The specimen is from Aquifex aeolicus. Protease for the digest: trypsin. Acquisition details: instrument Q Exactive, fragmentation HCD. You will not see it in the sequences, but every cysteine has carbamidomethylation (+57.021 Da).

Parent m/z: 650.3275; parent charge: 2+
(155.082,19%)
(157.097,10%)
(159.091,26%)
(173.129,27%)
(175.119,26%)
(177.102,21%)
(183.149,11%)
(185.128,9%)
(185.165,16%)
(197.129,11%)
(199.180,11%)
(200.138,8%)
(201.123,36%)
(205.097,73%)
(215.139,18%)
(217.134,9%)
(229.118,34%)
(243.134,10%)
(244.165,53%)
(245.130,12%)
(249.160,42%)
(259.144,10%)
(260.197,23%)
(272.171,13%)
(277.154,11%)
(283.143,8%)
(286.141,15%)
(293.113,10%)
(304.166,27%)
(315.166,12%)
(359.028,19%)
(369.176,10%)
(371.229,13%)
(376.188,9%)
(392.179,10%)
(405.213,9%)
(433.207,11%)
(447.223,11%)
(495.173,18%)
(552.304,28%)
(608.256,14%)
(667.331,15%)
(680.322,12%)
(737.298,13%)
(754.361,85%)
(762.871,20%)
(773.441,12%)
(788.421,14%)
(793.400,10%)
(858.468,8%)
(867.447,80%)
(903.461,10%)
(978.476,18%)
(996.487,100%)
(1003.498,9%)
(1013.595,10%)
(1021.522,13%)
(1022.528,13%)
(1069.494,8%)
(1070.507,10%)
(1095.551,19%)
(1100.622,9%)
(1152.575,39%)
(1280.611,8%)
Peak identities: y2 at 260.197, y4 at 552.304, y5 at 667.331, y6 at 754.361, y7 at 867.447, y8 at 996.487, y9 at 1095.551, y10 at 1152.575, b2 at 205.097, b3 at 304.166, b4 at 433.207, y3-H2O at 371.229, y8-H2O at 978.476, a2 at 177.102, a4 at 405.213, int(GV) at 157.097, int(LS-CO) at 173.129, int(LS) at 201.123, int(EL-CO) at 215.139, int(VE) at 229.118, int(EL) at 243.134, int(GVE) at 286.141, int(YE) at 293.113, int(SDYE) at 495.173
Suggested sequence: FGVELSDYEIK
Confidence: 0.99
Elemental formula: C60H90N12O20
Precursor mass error: +0.8 ppm
Intensity explained: 57%
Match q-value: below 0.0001
Observed mass: 1298.640 Da